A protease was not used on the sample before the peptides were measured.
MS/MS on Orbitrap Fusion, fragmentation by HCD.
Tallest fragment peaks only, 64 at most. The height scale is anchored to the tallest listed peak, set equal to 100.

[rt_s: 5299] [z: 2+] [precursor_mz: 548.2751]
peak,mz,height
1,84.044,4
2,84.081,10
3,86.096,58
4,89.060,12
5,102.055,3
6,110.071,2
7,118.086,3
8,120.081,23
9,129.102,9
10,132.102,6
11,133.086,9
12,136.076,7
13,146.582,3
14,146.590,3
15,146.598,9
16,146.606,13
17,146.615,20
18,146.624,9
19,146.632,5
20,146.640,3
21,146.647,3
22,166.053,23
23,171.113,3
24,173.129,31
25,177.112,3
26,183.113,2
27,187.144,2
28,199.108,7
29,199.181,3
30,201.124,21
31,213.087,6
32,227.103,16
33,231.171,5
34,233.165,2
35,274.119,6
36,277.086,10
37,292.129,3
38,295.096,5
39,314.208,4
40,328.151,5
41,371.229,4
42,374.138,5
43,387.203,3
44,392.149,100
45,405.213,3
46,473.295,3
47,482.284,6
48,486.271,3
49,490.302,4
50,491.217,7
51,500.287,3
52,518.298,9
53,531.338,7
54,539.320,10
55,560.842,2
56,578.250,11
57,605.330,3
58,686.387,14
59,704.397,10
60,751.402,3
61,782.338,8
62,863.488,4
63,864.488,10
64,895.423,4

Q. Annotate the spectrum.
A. 84.044 imm E-H2O, 86.096 imm L/I, 102.055 imm E, 120.081 imm F, 166.053 y1, 171.113 int(IG), 173.129 a2, 183.113 b2-H2O, 199.108 int(PE-CO), 201.124 b2, 227.103 int(PE), 274.119 int(GFS-H2O), 277.086 y2-H2O, 292.129 int(GFS), 295.096 y2, 314.208 b3, 328.151 y3-CH4SO, 371.229 b4, 374.138 y3-H2O, 392.149 y3, 405.213 int(IGFS), 490.302 a5, 491.217 y4, 500.287 b5-H2O, 518.298 b5, 578.250 y5, 605.330 b6, 686.387 b7-H2O, 704.397 b7, 782.338 y7, 895.423 y8

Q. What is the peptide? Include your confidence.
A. {"SLIGFSVPEM(+15.99)": "99%"}

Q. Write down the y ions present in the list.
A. y1, y2, y3, y4, y5, y7 and y8.

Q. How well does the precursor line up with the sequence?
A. Theoretical m/z 548.2732; mass error +3.5 ppm.

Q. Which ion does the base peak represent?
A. m/z: 392.149 | Ion: y3 | Description: the last 3 residues (PEM), charge 1+

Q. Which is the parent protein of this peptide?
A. RecQ-mediated genome instability protein 1 (RMI1, Q9H9A7), residues 552 to 561.